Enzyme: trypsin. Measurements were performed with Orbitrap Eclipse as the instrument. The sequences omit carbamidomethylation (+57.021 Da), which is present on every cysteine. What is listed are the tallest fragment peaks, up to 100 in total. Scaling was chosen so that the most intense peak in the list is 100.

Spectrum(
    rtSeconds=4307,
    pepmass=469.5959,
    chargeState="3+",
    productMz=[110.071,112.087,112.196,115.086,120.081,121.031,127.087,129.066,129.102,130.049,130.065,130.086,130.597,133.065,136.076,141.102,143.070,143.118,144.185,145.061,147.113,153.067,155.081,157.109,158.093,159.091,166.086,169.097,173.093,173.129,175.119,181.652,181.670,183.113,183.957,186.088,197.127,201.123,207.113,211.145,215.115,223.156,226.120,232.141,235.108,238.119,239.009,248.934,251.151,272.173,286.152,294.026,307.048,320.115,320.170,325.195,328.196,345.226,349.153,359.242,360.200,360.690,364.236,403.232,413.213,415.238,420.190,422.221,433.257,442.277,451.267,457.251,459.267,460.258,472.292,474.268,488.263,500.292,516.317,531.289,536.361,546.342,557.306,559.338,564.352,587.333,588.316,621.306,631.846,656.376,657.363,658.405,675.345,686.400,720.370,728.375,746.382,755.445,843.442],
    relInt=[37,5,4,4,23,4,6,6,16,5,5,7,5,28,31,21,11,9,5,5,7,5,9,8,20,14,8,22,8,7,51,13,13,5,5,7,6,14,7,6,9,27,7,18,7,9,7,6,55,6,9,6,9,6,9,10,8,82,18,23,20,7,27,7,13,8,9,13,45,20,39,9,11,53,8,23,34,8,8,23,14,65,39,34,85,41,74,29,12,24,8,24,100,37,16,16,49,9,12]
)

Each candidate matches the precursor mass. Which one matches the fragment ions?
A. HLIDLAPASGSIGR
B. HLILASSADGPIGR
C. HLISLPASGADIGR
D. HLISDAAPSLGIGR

C
Compare the matched b and y ions: 7 for A, 7 for B, 15 for C and 7 for D.

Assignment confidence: firm
Annotation: 110.07 -> Imm-H; 112.09 -> Imm-R-NH3; 129.07 -> int. GA; 141.10 -> int. PA-CO; 145.06 -> int. SG; 157.11 -> y1-H2O; 158.09 -> y1-NH3; 169.10 -> int. PA; 173.13 -> int. IS-CO; 175.12 -> y1; 183.11 -> int. IS-H2O; 201.12 -> int. IS; 211.15 -> int. LP; 215.12 -> y2-NH3; 223.16 -> a2; 232.14 -> y2; 251.15 -> b2; 328.20 -> y3-NH3; 345.23 -> y3; 364.24 -> b3; 413.21 -> y9-H2O++; 422.22 -> y9++; 433.26 -> b4-H2O; 451.27 -> b4; 460.26 -> y4; 474.27 -> b10++; 531.29 -> y5; 536.36 -> a5; 546.34 -> b5-H2O; 564.35 -> b5; 588.32 -> y6; 675.35 -> y7; 728.38 -> y8-H2O; 746.38 -> y8; 843.44 -> y9